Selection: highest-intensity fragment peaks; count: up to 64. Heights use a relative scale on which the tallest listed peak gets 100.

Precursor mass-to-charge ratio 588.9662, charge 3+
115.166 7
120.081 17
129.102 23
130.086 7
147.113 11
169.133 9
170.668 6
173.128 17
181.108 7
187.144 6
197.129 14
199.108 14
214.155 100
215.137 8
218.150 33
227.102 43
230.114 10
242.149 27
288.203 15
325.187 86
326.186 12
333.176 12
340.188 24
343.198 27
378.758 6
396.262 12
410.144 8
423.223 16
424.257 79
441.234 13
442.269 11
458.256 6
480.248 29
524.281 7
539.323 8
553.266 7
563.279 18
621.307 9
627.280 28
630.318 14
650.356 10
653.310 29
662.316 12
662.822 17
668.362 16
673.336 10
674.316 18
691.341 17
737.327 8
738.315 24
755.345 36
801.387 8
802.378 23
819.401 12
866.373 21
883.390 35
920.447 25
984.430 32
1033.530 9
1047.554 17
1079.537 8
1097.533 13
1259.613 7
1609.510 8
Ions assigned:
* 147.113 = y(1)+ +K
* 218.150 = y(2)+ +A
* 333.176 = y(3)+ +D
* 480.248 = y(4)+ +F
* 627.280 = y(5)+ +M[Oxidation]
* 755.345 = y(6)+ +Q
* 883.390 = y(7)+ +Q
* 984.430 = y(8)+ +T
* 1097.533 = y(9)+ +L
* 662.316 = y(11)++ +PE
* 242.149 = b(2)+ +[Carbamidomethyl]-AL
* 343.198 = b(3)+ +T
* 442.269 = b(4)+ +V
* 539.323 = b(5)+ +P
* 668.362 = b(6)+ +E
* 129.102 = y(1)-H2O+
* 130.086 = y(1)-NH3+
* 563.279 = y(5)-CH4SO+
* 691.341 = y(6)-CH4SO+
* 737.327 = y(6)-H2O+
* 738.315 = y(6)-NH3+
* 819.401 = y(7)-CH4SO+
* 866.373 = y(7)-NH3+
* 920.447 = y(8)-CH4SO+
* 1033.530 = y(9)-CH4SO+
* 1079.537 = y(9)-H2O+
* 630.318 = y(11)-CH4SO++
* 653.310 = y(11)-H2O++
* 325.187 = b(3)-H2O+
* 424.257 = b(4)-H2O+
* 650.356 = b(6)-H2O+
* 214.155 = a(2)+
* 169.133 = internal VP-CO
* 187.144 = internal LT-CO
* 197.129 = internal VP
* 199.108 = internal PE-CO
* 215.137 = internal LT
* 227.102 = internal PE
* 230.114 = internal TQ
* 340.188 = internal PEL
* 441.234 = internal PELT
* 120.081 = imm(F)
* 662.822 = y(11)++ 13C
Candidates, best first:
1) [Carbamidomethyl]-ALTVPELTQQM[Oxidation]FDAK - leaning

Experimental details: The sample was prepared from Rattus norvegicus. DSG-crosslinked tissue lysates immunoprecipitated (anti-Arc antibody or nanobody), SDS-PAGE, Coomassie-stained bands excised, in-gel trypsin digest; nanoLC C18 with Exploris 480, FAIMS (CV -45/-65 V), DDA. Protein cleavage by trypsin. The peptide ions were fragmented by HCD; the mass spectrometer was Orbitrap Exploris 480.